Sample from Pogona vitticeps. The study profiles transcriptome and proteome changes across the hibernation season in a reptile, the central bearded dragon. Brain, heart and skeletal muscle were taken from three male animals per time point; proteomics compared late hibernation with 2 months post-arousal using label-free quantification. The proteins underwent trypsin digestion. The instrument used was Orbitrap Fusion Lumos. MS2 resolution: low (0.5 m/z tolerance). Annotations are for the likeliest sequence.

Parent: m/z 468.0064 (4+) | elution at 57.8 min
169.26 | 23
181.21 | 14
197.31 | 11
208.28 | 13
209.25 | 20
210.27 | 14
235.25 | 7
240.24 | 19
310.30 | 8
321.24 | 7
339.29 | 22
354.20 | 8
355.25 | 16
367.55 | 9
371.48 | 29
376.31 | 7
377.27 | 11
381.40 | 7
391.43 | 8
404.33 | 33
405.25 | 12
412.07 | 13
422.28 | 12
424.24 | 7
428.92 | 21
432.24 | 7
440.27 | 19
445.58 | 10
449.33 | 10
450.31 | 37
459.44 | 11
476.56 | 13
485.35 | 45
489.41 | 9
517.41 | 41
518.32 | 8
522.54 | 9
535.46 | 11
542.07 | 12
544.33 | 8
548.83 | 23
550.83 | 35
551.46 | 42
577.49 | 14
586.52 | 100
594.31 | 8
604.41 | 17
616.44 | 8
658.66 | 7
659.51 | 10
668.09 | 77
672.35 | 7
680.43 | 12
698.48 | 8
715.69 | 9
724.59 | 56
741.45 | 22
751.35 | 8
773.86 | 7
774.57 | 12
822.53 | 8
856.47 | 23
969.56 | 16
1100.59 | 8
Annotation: y3^2 +LTK at 181.21 | y4 +R at 517.41 | y5 +S at 604.41 | y6 +H at 741.45 | y6^2 at 371.48 | y7 +D at 856.47 | y7^2 at 428.92 | y8 +L at 969.56 | y8^2 at 485.35 | y9 +M at 1100.59 | y9^2 at 550.83 | y10^2 +A at 586.52 | y10^3 at 391.43 | y11^2 +Y at 668.09 | y11^3 at 445.58 | y12^2 +L at 724.59 | y13^2 +V at 773.86 | y14^2 +P at 822.53 | y14^3 at 548.83 | b4 at 422.28 | b6 +LY at 698.48 | y10-18^2 at 577.49 | b4-18 at 404.33 | b6-18 at 680.43 | b7-18 at 751.35 | b5 or b14-18^3 at 535.46
Plausible peptides: {"QPPVLYAMLDHSRLTK": 0.99}
Modified residues: none
Formula: C84H137N23O23S
Calculated mass: 1867.9978 Da
Mass error: -0.7 ppm
Bonds covered: 12 of 15
Observed mass: 1867.996 Da